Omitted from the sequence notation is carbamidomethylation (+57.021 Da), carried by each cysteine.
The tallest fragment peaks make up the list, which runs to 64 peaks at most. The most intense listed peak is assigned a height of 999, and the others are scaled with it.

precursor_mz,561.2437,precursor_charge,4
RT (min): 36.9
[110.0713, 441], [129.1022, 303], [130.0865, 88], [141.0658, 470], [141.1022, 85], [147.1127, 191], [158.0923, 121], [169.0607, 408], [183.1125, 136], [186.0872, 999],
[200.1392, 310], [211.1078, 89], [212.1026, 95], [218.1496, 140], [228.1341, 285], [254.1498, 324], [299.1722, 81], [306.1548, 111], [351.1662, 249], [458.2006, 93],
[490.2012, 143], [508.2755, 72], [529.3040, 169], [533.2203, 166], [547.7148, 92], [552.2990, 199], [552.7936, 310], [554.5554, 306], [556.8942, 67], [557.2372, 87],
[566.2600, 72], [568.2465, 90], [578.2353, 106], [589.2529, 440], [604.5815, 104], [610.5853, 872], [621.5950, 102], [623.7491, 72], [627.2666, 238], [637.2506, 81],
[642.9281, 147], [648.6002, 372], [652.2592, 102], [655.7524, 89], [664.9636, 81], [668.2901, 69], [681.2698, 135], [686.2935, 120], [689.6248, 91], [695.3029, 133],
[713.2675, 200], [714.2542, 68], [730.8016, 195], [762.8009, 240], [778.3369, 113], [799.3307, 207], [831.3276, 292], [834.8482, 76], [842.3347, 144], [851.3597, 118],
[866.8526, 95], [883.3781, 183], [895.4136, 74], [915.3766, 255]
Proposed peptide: ANINPAHVDSEDHM(ox)ESNM(ox)AK [confident]
Mods: oxidation on M14 and oxidation on M18; Precursor error: +1.4 ppm; Taxon: Bacteroides intestinalis; Precursor neutral mass: 2240.946 Da; Order not fixed by the main ion series: A1-N2, S10-E11, S16-M18
Fragment annotation: 147.1127: y1+, 218.1496: y2+, 566.2600: y5+, 695.3029: y6+, 842.3347: y7+, 490.2012: y8++, 547.7148: y9++, 655.7524: y11++, 713.2675: y12++, 762.8009: y13++, 831.3276: y14++, 554.5554: y14+++, 866.8526: y15++, 578.2353: y15+++, 915.3766: y16++, 610.5853: y16+++, 648.6002: y17+++, 686.2935: y18+++, 186.0872: b2+, 299.1722: b3+, 129.1022: y1-H2O+, 130.0865: y1-NH3+, 200.1392: y2-H2O+, 778.3369: y7-CH4SO+, 458.2006: y8-CH4SO++, 623.7491: y11-CH4SO++, 681.2698: y12-CH4SO++, 730.8016: y13-CH4SO++, 799.3307: y14-CH4SO++, 834.8482: y15-CH4SO++, 883.3781: y16-CH4SO++, 169.0607: b2-NH3+, 158.0923: a2+, 212.1026: internal-NP, 228.1341: internal-NI, 306.1548: internal-PAH, 110.0713: immonium H

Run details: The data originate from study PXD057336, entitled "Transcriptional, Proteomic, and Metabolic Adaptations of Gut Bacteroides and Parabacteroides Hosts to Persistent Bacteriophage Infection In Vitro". Proteins were digested with trypsin. Fragmentation by HCD; spectra measured on Orbitrap Exploris 480.